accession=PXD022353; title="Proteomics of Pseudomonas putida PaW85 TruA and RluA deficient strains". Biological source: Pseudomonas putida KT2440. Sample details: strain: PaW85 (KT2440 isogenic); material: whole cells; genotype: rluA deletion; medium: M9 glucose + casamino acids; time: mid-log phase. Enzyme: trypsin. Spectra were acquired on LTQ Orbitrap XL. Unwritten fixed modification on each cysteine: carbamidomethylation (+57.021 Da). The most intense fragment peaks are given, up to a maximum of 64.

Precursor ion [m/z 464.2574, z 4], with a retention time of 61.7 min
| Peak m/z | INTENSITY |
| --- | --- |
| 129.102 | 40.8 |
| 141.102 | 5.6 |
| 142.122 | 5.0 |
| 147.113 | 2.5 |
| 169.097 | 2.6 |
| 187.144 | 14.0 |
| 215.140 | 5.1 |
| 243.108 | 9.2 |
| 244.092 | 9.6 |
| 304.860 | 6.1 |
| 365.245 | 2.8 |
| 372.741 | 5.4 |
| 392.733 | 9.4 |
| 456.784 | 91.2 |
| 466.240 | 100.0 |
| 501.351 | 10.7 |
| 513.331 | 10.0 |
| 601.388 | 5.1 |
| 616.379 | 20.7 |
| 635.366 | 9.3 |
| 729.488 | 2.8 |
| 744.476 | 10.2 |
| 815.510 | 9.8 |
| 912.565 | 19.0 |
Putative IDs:
#1 LTNQEDQLPAKDVVRK (confidence 0.99)
PTMs: none | Elemental formula: C79H136N24O27 | Share of listed intensity explained: 67%
Peak identities: {"129.102": "y_1-H2O", "141.102": "internal PA-CO", "147.113": "y_1", "169.097": "internal PA", "187.144": "a_2", "215.140": "b_2", "243.108": "internal NQ", "244.092": "internal DQ", "304.860": "y_8+++", "372.741": "y_6++", "456.784": "y_8++", "501.351": "y_4", "513.331": "y_9++", "616.379": "y_5", "744.476": "y_6", "815.510": "y_7", "912.565": "y_8"}